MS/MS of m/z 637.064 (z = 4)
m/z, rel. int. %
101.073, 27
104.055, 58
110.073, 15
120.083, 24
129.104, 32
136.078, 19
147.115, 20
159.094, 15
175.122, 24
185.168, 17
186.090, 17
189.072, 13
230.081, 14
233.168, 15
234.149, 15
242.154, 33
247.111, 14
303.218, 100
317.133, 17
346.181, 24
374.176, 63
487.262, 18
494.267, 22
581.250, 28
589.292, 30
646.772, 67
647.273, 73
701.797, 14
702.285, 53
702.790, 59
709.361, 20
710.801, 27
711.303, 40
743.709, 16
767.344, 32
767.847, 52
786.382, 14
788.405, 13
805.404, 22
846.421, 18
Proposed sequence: MGQFTDKYGIQWMLHSQPYSK
Conf.: 90%
Alternative assignments: none
Monoisotopic mass: 2544.1930 Da | Cleavages seen: 8 of 20 | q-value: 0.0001 | Precursor neutral mass: 2544.227 Da
Annotation:
Imm-Q	101.073
Imm-M	104.055
Imm-H	110.073
Imm-F	120.083
y1-H2O	129.104
Imm-Y	136.078
y1	147.115
Imm-W	159.094
b2	189.072
y2	234.149
b3	317.133
y6-H2O 2+	346.181
y4	494.267
y6	709.361
y18 3+	743.709
y20 3+	805.404
y7	846.421

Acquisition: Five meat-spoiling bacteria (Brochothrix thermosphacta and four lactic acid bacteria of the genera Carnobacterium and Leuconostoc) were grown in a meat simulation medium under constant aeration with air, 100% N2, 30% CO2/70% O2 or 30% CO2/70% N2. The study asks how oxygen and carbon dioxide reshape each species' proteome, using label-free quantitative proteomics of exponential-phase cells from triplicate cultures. Recorded for this sample: material: bacterial cells; medium: meat simulation medium; time: exponential growth phase. Proteins were proteolysed with trypsin. Spectra were acquired by HCD fragmentation; the instrument was Q Exactive HF-X.